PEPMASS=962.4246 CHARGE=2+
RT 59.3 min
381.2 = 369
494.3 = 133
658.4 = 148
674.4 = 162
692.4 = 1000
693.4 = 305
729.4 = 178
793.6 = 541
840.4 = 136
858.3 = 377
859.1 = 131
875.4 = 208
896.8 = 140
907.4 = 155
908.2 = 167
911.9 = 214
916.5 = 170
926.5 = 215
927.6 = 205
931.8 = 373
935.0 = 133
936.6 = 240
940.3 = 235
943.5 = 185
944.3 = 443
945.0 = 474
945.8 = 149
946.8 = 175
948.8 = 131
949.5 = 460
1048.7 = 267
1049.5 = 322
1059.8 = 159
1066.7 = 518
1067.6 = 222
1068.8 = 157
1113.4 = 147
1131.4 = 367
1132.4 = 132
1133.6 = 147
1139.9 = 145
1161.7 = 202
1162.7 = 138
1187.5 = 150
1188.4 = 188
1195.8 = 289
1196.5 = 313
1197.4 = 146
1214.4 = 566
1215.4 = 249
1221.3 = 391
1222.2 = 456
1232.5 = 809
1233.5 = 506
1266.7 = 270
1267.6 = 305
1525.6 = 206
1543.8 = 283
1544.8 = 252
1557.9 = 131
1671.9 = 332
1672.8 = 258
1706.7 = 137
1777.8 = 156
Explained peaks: 381.2 is y3, 494.3 is y4, 692.4 is y6, 793.6 is y7, 1066.7 is y9, 1266.7 is y11, 1672.8 is y14, 858.3 is b7, 1131.4 is b9, 1232.5 is b10, 1706.7 is b14, 1777.8 is b15, 674.4 is y6-H2O, 840.4 is b7-H2O, 1113.4 is b9-H2O, 1214.4 is b10-H2O, 1525.6 is b13-H2O, 693.4 is y6 isotope, 1067.6 is y9 isotope, 1132.4 is b9 isotope, 1215.4 is b10-H2O isotope, 1233.5 is b10 isotope
Peptide matches:
1. HNN[Deamidated]C[Carbamidomethyl]MAEC[Carbamidomethyl]LTPTIYAK, probability 70%
2. HN[Deamidated]NC[Carbamidomethyl]MAEC[Carbamidomethyl]LTPTIYAK, probability 30%
Protein match: Creatine kinase S-type, mitochondrial (Ckmt2, Q6P8J7) | Residues: 60-75

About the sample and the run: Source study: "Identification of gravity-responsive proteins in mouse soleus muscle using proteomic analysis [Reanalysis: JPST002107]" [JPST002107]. Species of origin: Mus musculus. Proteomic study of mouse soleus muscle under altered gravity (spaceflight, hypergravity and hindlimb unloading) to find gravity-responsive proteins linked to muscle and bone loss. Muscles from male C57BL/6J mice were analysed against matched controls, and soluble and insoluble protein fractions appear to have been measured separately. Protease: trypsin. Peptides were fragmented with CID and the spectra were recorded on LTQ Orbitrap Elite. The fragment scans are low resolution (about ±0.5 m/z).